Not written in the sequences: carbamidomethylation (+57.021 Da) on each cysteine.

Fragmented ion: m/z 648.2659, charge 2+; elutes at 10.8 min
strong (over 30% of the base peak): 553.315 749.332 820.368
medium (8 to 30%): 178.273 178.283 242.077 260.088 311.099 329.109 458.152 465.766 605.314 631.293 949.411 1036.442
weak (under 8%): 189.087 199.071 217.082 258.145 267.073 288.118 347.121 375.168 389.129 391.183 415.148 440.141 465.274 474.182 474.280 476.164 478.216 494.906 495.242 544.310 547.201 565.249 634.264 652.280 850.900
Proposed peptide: [+43.0058]-DTSEAPSSSDEK 0.85
Modifications: carbamylation on the N-terminus | Formula: C49H78N14O27 | Theoretical neutral mass: 1294.5161 Da | Intensity explained: 65% | Cleavages seen: 8 of 11 | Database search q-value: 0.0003 | Neutral mass: 1294.517 Da | Order not shown by the fragments: D1-T2, D10-K12
Fragment matches:
y3: 391.183
y4: 478.216
y5: 565.249
y6: 652.280
y7: 749.332
y7++: 375.168
y8: 820.368
y9: 949.411
y10: 1036.442
b2: 260.088
b3: 347.121
b4: 476.164
b5: 547.201
y2-H2O: 258.145
y6-H2O: 634.264
b2-H2O: 242.077
b3-H2O: 329.109
b4-H2O: 458.152
internal-TS: 189.087
internal-SE-H2O: 199.071
internal-SE: 217.082
internal-SEA: 288.118
internal-PSSSD: 474.182

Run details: Species listed for the study: Homo sapiens and Mus musculus. Sample details: genotype: JMJD5 wild type. The enzyme used for digestion was trypsin. Acquisition: HCD on Orbitrap Fusion Lumos.